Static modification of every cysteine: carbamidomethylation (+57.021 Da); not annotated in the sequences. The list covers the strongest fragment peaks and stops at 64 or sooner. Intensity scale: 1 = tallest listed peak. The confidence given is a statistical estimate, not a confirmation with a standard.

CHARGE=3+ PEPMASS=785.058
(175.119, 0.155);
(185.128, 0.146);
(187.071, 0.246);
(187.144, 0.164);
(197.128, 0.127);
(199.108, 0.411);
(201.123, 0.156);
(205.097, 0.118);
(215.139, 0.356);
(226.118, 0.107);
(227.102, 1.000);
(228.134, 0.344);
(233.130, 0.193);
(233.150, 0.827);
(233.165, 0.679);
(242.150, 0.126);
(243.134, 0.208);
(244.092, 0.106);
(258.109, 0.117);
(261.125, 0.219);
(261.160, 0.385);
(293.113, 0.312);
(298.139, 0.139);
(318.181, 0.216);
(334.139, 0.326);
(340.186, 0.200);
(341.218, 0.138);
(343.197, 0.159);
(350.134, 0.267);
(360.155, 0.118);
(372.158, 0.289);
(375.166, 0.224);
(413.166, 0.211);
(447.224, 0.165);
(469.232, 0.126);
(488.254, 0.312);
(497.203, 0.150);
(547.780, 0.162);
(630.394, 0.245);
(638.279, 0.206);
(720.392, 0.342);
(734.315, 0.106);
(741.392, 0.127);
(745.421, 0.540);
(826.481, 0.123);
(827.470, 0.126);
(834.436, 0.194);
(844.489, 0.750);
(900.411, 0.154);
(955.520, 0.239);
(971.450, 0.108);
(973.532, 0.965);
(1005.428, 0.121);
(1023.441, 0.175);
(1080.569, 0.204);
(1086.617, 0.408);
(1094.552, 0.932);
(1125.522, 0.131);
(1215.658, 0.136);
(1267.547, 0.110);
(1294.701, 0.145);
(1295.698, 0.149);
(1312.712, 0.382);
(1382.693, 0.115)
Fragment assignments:
| m/z | ion |
|---|---|
| 187.071 | int(GE) |
| 199.108 | int(TP) |
| 205.097 | int(FG) |
| 215.139 | y2-H2O |
| 227.102 | int(PE) |
| 233.150 | y2 |
| 233.165 | a2 |
| 242.150 | int(LQ) |
| 243.134 | int(EI) |
| 244.092 | int(EGG) |
| 261.160 | b2 |
| 293.113 | int(EY) |
| 318.181 | b3 |
| 334.139 | int(FGE) |
| 340.186 | int(PEI) |
| 343.197 | y3-H2O |
| 350.134 | int(GEY) |
| 447.224 | b4 |
| 469.232 | int(PEIE) |
| 497.203 | int(FGEY) |
| 630.394 | y5 |
| 745.421 | y6 |
| 826.481 | y7-H2O |
| 827.470 | y7-NH3 |
| 844.489 | y7 |
| 955.520 | y8-H2O |
| 973.532 | y8 |
| 1023.441 | b10-H2O |
| 1086.617 | y9 |
| 1215.658 | y10 |
| 1267.547 | b12 |
| 1294.701 | y11-H2O |
| 1295.698 | y11-H2O iso1 |
| 1312.712 | y11 |
Top hit: IFGEYEGGSTPEIEVDRLQTL (confidence 0.99)
Mods: none
Theoretical neutral mass: 2352.1485 Da
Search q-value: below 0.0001
Protein match: Exported protein (VSAL_II0784, B6ES53)
Position in protein: 105-125
Organism: Aliivibrio salmonicida
Measured neutral mass: 2352.152 Da
Order taken from the database: I1-F2, Y5-T10, R17-Q19, T20-L21

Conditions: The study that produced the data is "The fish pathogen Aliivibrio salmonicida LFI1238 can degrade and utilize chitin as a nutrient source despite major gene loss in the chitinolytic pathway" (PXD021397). The sample comes from Aliivibrio salmonicida LFI1238. Sample details: strain: LFI1238; medium: minimal medium with 1% beta-chitin as sole carbon source; time: mid-exponential phase. Protein cleavage by trypsin. MS instrument: Q Exactive | fragmentation: HCD.